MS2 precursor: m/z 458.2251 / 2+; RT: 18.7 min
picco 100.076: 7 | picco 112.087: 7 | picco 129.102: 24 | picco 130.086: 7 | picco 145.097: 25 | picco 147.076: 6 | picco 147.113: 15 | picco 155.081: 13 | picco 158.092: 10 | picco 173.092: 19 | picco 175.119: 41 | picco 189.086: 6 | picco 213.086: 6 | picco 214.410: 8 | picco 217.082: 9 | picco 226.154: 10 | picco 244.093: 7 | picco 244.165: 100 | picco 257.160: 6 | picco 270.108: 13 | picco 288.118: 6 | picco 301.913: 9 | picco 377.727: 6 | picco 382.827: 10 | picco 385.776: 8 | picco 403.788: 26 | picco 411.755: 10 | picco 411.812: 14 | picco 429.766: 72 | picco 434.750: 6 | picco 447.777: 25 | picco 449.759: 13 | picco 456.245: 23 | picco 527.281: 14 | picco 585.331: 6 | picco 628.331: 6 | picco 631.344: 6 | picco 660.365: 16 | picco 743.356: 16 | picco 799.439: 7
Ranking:
  ATDTAPN[+0.9840]PK, 0.98
Mods: deamidation on N7 | Elemental formula: C38H62N10O16 | Mass error: +1.2 ppm | Share of listed intensity explained: 49% | Cleavages seen: 6 of 8 | Measured neutral mass: 914.436 Da | Stretches of unproven order: A1-T2, P6-N7
Peak identities: 244.165 (y2+) | 145.097 (a2+) | 129.102 (y1-H2O+) | 456.245 (y4+) | 173.092 (b2+) | 743.356 (y7+) | 147.113 (y1+) | 527.281 (y5+) | 155.081 (b2-H2O+) | 270.108 (b3-H2O+) | 226.154 (y2-H2O+) | 217.082 (internal TD) | 130.086 (y1-NH3+) | 628.331 (y6+) | 213.086 (internal PN[+0.9840]) | 288.118 (b3+) | 189.086 (internal TD-CO)

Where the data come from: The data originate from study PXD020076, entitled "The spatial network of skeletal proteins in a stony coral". The sample originates from Stylophora pistillata. Sample conditions: material: skeleton (cleaned skeletal powder); treatment: BS3 cross-linking; extract: EDTA-insoluble skeletal organic matrix. Digestion enzyme: trypsin. Measurements were performed with Q Exactive HF as the instrument.